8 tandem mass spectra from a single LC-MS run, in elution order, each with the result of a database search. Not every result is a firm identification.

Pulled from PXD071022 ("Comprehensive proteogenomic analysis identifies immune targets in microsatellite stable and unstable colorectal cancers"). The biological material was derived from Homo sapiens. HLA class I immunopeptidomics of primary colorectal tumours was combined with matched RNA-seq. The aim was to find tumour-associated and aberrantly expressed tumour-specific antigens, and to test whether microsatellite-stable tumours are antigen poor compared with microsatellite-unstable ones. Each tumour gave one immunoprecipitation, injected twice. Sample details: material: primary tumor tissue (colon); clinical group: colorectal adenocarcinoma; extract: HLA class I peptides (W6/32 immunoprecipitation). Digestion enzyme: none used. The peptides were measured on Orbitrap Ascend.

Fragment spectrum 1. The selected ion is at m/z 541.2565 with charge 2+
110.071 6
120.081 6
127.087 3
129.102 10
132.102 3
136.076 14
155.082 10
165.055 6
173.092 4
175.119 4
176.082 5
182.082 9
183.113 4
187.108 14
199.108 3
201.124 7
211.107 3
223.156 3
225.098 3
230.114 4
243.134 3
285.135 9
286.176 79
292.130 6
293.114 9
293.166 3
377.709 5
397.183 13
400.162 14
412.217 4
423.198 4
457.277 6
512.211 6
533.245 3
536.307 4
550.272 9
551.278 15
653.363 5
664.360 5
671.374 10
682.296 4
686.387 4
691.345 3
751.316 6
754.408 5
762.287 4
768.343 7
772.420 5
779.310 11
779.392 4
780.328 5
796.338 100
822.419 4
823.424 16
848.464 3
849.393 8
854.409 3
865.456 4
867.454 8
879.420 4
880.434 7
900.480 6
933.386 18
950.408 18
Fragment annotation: 132.102 y(1), 286.176 y(3), 285.135 b(2), 400.162 b(3), 682.296 b(6), 796.338 b(7), 950.408 b(9), 779.310 b(7)-NH3, 933.386 b(9)-NH3, 768.343 a(7), 127.087 internal PG-CO, 155.082 internal PG, 397.183 internal PQGN, 110.071 Imm-H, 120.081 Imm-F
Candidate peptides:
* FHDPQGNPGL - 99%
Precursor error: -0.4 ppm
Order not shown by the fragments: F1-H2, P4-G6, P8-G9

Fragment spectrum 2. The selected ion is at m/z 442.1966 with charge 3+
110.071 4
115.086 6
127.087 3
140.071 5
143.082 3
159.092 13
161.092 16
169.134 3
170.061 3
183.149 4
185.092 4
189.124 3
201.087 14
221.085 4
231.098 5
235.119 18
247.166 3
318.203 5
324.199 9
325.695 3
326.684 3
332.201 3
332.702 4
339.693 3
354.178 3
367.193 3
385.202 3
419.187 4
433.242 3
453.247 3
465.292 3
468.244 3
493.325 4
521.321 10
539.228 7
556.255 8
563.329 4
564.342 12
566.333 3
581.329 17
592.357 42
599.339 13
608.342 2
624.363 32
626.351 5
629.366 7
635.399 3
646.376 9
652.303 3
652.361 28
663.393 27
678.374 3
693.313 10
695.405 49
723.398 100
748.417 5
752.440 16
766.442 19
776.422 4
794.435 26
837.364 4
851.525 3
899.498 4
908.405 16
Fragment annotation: 556.255 y(4), 693.313 y(5), 837.364 y(7), 419.187 y(7) 2+, 908.405 y(8), 231.098 b(2), 539.228 y(4)-NH3, 110.071 Imm-H, 159.092 Imm-W
Candidate peptides:
* ETWAGSHSMRY - 90%
Precursor error: +1.0 ppm
Order not shown by the fragments: E1-T2, G5-S6, S8-Y11

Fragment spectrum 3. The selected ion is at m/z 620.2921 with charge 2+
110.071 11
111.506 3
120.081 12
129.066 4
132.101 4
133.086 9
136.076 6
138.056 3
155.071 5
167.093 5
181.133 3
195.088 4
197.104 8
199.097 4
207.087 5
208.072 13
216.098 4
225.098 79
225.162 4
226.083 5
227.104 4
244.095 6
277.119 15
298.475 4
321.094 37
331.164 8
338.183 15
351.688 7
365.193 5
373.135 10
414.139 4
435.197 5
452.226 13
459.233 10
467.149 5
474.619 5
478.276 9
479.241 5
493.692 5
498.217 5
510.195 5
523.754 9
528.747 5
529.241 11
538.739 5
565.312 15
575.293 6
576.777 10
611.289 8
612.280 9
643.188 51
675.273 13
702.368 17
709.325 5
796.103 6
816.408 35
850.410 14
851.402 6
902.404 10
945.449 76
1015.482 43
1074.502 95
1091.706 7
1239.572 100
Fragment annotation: 675.273 y(5), 902.404 y(7), 1015.482 y(8), 576.777 y(9) 2+, 225.098 b(2), 338.183 b(3), 452.226 b(4), 565.312 b(5), 702.368 b(6), 351.688 b(6) 2+, 816.408 b(7), 945.449 b(8), 1074.502 b(9), 277.119 y(2)-H2O, 207.087 b(2)-H2O, 435.197 b(4)-NH3, 528.747 b(9)-H2O 2+, 529.241 b(9)-NH3 2+, 197.104 a(2), 611.289 p-H2O 2+, 1239.572 p, 216.098 internal NE-CO, 226.083 internal NE-H2O, 244.095 internal NE, 365.193 internal HLN, 373.135 internal NEE, 478.276 internal HLNI, 510.195 internal HNEE, 110.071 Imm-H, 120.081 Imm-F
Candidate peptides:
* SHLNIHNEEF - 99%
Precursor error: +1.3 ppm
Order not shown by the fragments: none

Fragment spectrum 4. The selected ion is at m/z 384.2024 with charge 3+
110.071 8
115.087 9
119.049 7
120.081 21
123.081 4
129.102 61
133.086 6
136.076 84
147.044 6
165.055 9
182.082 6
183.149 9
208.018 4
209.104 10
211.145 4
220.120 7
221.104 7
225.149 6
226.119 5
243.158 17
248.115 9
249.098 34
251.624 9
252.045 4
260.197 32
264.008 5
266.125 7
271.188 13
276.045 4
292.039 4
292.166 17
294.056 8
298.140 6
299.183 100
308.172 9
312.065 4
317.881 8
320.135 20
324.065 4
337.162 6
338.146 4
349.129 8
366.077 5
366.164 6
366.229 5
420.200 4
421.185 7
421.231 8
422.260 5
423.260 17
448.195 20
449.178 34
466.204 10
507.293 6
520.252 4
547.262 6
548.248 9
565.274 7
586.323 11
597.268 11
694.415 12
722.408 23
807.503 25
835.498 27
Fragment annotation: 260.197 y(2), 423.260 y(3), 586.323 y(4), 266.125 b(2), 337.162 b(3), 466.204 b(4), 565.274 b(5), 248.115 b(2)-H2O, 249.098 b(2)-NH3, 320.135 b(3)-NH3, 448.195 b(4)-H2O, 449.178 b(4)-NH3, 547.262 b(5)-H2O, 548.248 b(5)-NH3, 338.146 internal HAE, 110.071 Imm-H, 136.076 Imm-Y
Candidate peptides:
* QHAEVYYKL - 99%
Precursor error: +3.0 ppm
Order not shown by the fragments: Q1-H2, K8-L9

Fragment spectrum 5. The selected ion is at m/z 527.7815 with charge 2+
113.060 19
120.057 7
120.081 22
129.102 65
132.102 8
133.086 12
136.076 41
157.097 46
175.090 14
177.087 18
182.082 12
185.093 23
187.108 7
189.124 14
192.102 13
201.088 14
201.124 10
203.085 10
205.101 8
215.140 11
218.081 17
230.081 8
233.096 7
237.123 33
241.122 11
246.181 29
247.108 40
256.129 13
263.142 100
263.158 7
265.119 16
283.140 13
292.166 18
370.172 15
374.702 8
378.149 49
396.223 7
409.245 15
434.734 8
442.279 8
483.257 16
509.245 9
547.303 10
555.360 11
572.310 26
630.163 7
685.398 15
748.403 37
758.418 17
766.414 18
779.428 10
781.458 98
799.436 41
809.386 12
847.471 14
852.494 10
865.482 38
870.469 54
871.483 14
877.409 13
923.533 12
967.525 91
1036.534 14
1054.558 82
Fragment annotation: 246.181 y(2), 409.245 y(3), 572.310 y(4), 685.398 y(5), 799.436 y(6), 870.469 y(7), 967.525 y(8), 185.093 b(2), 256.129 b(3), 370.172 b(4), 483.257 b(5), 809.386 b(7), 157.097 a(2), 1054.558 p, 283.140 internal PAN, 396.223 internal PANI, 136.076 Imm-Y
Candidate peptides:
* SPANIYYKV - 99%
Precursor error: -1.0 ppm
Order not shown by the fragments: K8-V9

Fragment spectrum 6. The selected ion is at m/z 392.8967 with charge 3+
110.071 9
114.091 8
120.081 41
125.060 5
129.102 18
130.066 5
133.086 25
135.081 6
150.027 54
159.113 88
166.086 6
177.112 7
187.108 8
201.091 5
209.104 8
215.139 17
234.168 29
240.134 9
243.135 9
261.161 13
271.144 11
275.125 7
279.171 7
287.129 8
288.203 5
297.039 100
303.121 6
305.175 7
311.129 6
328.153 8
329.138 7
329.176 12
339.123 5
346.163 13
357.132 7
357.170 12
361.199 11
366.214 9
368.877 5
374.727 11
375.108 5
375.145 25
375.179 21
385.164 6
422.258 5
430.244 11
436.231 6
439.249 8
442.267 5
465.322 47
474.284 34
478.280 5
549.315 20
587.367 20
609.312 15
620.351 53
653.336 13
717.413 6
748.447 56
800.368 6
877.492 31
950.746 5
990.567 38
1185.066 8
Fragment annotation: 166.086 y(1), 436.231 y(3), 549.315 y(4), 620.351 y(5), 748.447 y(6), 374.727 y(6) 2+, 877.492 y(7), 439.249 y(7) 2+, 990.567 y(8), 187.108 b(2), 279.171 b(5) 2+, 366.214 y(6)-NH3 2+, 430.244 y(7)-H2O 2+, 159.113 a(2), 442.267 internal IEKA, 120.081 Imm-F
Candidate peptides:
* SVIEKALRNF - 99%
Precursor error: +1.7 ppm
Order not shown by the fragments: S1-V2, R8-N9

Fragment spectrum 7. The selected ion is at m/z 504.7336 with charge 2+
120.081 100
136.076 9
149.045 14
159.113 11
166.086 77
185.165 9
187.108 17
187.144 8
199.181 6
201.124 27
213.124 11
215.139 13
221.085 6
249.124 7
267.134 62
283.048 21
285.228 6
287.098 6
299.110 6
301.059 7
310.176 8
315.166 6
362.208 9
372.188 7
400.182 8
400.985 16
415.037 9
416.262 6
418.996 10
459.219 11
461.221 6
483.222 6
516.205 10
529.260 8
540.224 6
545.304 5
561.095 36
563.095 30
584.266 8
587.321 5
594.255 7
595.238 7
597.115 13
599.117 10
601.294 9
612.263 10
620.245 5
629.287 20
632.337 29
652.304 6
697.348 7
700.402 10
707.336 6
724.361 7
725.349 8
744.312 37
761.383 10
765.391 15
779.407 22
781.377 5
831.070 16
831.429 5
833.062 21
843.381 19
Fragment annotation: 166.086 y(1), 540.224 b(5), 744.312 b(7), 843.381 b(8), 120.081 Imm-F
Candidate peptides:
* EHMAAFGVF - 50%
* SGLGGEGADVF - 25%
More than one peptide fits the precursor and some of the fragments.

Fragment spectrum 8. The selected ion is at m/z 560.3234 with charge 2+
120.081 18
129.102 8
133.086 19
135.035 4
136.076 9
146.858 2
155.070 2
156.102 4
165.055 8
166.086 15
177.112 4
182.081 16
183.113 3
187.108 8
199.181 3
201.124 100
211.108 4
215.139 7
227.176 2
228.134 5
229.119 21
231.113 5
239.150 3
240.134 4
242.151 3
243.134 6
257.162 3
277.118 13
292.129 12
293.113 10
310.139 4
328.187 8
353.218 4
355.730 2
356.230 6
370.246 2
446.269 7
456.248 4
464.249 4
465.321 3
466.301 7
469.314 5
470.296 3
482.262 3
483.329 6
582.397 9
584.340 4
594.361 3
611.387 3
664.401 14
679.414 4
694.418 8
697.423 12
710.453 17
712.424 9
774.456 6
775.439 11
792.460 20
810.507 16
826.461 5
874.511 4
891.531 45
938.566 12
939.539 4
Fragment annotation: 182.081 y(1), 310.139 y(2), 664.401 y(5), 792.460 y(6), 891.531 y(7), 446.269 y(7) 2+, 229.119 b(2), 328.187 b(3), 456.248 b(4), 584.340 b(5), 697.423 b(6), 810.507 b(7), 938.566 b(8), 292.129 y(2)-H2O, 293.113 y(2)-NH3, 775.439 y(6)-NH3, 874.511 y(7)-NH3, 211.108 b(2)-H2O, 679.414 b(6)-H2O, 201.124 a(2), 199.181 internal LL-CO, 227.176 internal LL, 228.134 internal VQ, 242.151 internal LQ, 257.162 internal QK, 356.230 internal VQK, 370.246 internal QKL, 469.314 internal IVQK, 483.329 internal QKLL, 136.076 Imm-Y
Candidate peptides:
* DIVQKLLQY - 99%
Precursor error: -1.2 ppm
Order not shown by the fragments: D1-I2